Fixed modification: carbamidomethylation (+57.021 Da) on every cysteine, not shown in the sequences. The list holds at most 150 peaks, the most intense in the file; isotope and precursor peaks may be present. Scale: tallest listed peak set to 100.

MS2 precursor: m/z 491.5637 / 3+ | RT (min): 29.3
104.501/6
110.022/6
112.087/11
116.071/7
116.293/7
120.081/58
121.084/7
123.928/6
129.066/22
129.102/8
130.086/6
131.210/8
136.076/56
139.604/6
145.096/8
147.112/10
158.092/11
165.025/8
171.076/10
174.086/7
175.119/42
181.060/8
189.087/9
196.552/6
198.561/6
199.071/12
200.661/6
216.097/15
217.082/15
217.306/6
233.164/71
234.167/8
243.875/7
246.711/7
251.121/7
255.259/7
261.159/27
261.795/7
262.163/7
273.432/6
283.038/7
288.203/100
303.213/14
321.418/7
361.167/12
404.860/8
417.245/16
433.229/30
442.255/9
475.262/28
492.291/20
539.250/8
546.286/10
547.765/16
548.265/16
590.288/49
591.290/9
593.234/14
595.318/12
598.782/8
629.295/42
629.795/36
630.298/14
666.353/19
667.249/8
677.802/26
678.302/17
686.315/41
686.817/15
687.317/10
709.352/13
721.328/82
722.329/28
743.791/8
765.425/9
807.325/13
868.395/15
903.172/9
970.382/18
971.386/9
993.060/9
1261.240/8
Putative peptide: TNYNDRYEEIR (confidence 99%)
Modified residues: none | Calculated monoisotopic mass: 1471.6692 Da | Precursor error: +0.1 ppm | Matched intensity: 40% | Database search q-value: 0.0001 | Source protein: 60S ribosomal protein L7a (RPL7A, A0A671W8S7) | Residues whose order the peaks leave open: N4-D5
Peak labels: y2 (288.203) | immonium Y (136.076) | y9²⁺ (629.295) | y1 (175.119) | y10²⁺ (686.315) | y9²⁺ iso1 (629.795) | y6²⁺ (433.229) | y10-NH3²⁺ (677.802) | y10-NH3²⁺ iso1 (678.302) | y8²⁺ iso1 (548.265) | y8²⁺ (547.765) | y3 (417.245) | y10²⁺ iso1 (686.817) | b2 (216.097) | y9²⁺ iso2 (630.298) | y5 (709.352) | b2-NH3 (199.071) | y1-NH3 (158.092) | immonium R-NH3 (112.087) | y4 (546.286) | y10²⁺ iso2 (687.317) | y8-NH3²⁺ (539.250)

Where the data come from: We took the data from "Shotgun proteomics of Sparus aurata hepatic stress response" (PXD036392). The sample analysed here came from Sparus aurata. The sample: material: liver; trial: net handling; time: 45 days. Enzyme: trypsin. The mass spectrometer used for acquisition was Q Exactive.